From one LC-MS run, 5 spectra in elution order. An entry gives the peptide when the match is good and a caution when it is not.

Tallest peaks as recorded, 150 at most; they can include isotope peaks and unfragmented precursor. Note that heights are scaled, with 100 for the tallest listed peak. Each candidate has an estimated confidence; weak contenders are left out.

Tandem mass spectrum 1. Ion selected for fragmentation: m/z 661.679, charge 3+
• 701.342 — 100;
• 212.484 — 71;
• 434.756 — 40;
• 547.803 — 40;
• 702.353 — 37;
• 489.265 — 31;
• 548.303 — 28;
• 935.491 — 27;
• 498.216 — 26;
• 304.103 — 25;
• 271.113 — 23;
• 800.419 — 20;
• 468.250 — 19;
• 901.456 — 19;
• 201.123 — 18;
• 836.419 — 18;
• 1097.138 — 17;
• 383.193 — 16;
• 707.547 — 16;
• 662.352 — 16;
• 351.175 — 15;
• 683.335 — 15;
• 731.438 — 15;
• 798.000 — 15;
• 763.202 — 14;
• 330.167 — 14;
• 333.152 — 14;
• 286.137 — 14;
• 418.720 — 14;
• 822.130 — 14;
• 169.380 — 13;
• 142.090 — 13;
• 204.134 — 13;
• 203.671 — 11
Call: KEGHEVVGVFTVPDK[Acetyl]DGK
Est. probability: 0.90
Modifications: acetylation on K15
Assignments: 701.342 y6, 489.265 y4, 935.491 b9, 498.216 internal PDK[Acetyl]D, 800.419 y7, 468.250 b9 2+, 901.456 y8, 201.123 internal TV, 836.419 b8, 383.193 internal PDK[Acetyl], 351.175 y6 2+, 683.335 y6-H2O, 286.137 internal DK[Acetyl], 418.720 b8 2+, 204.134 y2

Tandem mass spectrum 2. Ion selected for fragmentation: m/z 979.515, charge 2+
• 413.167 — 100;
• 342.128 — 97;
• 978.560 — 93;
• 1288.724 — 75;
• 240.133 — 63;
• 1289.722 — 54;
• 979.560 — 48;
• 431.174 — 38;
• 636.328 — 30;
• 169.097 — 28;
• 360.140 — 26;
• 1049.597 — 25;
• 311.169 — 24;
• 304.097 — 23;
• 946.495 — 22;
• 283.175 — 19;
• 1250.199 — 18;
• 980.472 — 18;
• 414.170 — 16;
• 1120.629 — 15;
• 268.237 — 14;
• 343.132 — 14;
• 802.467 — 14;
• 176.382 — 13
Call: [Acetyl]-SETAPAAPAAAPPAEK[Acetyl]APVK
Est. probability: 0.50
Other possibilities: [Acetyl]-SETAPAAPAAAPPAEKAPVK[Acetyl], 0.40
Assignments, assuming the first: 413.167 b4-H2O, 342.128 b3-H2O, 1288.724 y13, 240.133 internal APA, 1289.722 y13 isotope, 431.174 b4, 169.097 internal AP, 360.140 b3, 1049.597 y10, 311.169 internal APAA, 414.170 b4-H2O isotope, 1120.629 y11, 343.132 b3-H2O isotope

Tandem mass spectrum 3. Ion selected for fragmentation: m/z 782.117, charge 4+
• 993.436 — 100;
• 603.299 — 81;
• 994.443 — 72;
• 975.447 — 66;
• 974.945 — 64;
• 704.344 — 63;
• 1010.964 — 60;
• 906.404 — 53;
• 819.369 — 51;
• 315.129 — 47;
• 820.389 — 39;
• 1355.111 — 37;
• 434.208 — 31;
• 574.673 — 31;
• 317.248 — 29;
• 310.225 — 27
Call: AINEAYK[Acetyl]EDYHKSLEDALSSDTSGHFR
Est. probability: 0.30
Other possibilities: AINEAYKEDYHK[Acetyl]SLEDALSSDTSGHFR, 0.25; something unlisted, 0.45
Assignments, assuming the first: 993.436 y9, 603.299 y5, 994.443 y9 isotope, 975.447 b16 2+ isotope, 974.945 b16 2+, 704.344 y6, 906.404 y8, 819.369 y7, 315.129 internal NEA

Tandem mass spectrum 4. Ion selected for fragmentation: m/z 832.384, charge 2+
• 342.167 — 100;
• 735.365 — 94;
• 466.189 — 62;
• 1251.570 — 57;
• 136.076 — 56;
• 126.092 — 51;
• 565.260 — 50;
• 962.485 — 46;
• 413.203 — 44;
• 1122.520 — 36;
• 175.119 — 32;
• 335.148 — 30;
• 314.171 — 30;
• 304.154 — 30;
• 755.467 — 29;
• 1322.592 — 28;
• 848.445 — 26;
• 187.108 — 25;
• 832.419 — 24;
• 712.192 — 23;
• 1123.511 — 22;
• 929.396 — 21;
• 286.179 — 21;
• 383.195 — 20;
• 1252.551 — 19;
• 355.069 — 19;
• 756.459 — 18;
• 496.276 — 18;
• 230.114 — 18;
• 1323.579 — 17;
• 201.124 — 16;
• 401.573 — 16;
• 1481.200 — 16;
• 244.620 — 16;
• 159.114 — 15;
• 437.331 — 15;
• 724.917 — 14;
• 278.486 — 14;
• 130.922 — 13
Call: [Acetyl]-ADLAEC[Carbamidomethyl]NIK[Acetyl]VMC[Carbamidomethyl]R
Est. probability: 0.99
Modifications: acetylation on the N-terminus, carbamidomethylation on C6, acetylation on K9 and carbamidomethylation on C12
Assignments: 342.167 b3, 735.365 y5, 466.189 y3, 1251.570 y9, 126.092 Imm-K(ac)-NH3, 565.260 y4, 962.485 y7, 413.203 b4, 1122.520 y8, 175.119 y1, 335.148 y2, 314.171 a3, 1322.592 y10, 848.445 y6, 929.396 b8

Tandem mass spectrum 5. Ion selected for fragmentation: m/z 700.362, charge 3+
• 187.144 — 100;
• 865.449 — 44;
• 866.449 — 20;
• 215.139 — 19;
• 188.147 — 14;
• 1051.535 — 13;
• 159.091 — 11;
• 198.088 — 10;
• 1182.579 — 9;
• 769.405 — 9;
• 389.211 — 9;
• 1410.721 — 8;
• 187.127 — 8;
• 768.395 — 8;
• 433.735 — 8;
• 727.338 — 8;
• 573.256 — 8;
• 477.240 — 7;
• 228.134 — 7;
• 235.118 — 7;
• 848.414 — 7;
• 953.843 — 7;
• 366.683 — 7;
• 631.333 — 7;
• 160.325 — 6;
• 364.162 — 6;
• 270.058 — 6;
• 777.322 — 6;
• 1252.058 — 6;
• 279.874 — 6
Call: TLGSAFLNIMWPHEIANGK
Est. probability: 0.90
Modifications: none
Assignments: 187.144 a2, 865.449 y8, 866.449 y8 isotope, 215.139 b2, 188.147 a2 isotope, 1051.535 y9, 159.091 Imm-W, 1182.579 y10, 389.211 y4, 768.395 y7, 477.240 internal PHEI, 228.134 internal LN, 235.118 internal PH, 848.414 y8-NH3, 631.333 y6, 364.162 internal PHE

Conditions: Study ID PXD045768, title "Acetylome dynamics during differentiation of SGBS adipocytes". Taxon: Homo sapiens. Sample details: strain: SGBS; material: differentiating adipocytes (cells); treatment: adipogenic differentiation; extract: acetyl-lysine immunoaffinity enriched peptides. Proteolytic enzyme: trypsin. Acquisition instrument: Q Exactive HF.